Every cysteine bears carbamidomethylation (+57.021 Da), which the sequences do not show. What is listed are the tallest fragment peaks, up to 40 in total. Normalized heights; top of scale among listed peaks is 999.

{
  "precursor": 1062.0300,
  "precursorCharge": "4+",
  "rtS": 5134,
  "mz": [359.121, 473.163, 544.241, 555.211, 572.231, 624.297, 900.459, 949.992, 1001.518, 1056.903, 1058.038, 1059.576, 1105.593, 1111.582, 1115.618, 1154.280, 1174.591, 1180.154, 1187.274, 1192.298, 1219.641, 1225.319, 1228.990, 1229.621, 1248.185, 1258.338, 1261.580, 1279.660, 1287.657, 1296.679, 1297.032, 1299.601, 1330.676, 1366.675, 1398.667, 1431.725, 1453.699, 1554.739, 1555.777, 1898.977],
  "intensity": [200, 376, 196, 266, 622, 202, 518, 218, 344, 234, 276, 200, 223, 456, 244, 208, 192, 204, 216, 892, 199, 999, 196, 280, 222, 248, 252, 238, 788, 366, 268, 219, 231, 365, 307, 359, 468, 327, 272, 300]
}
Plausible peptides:
1. DNENVVNEYSSELEKHQLYIDETVNSNIPTNLRVLR - about even
Peak labels:
- y19(2+), 1115.62
- y21(2+), 1248.19
- y27(3+), 1056.90
- y29(3+), 1154.28
- y30(3+), 1192.30
- y31(3+), 1225.32
- y32(3+), 1258.34
- b3, 359.12
- b4, 473.16
- b5, 572.23
- b5-NH3, 555.21
- a5, 544.24

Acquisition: Species sampled: Homo sapiens. Proteins were digested with trypsin. Fragmented by HCD.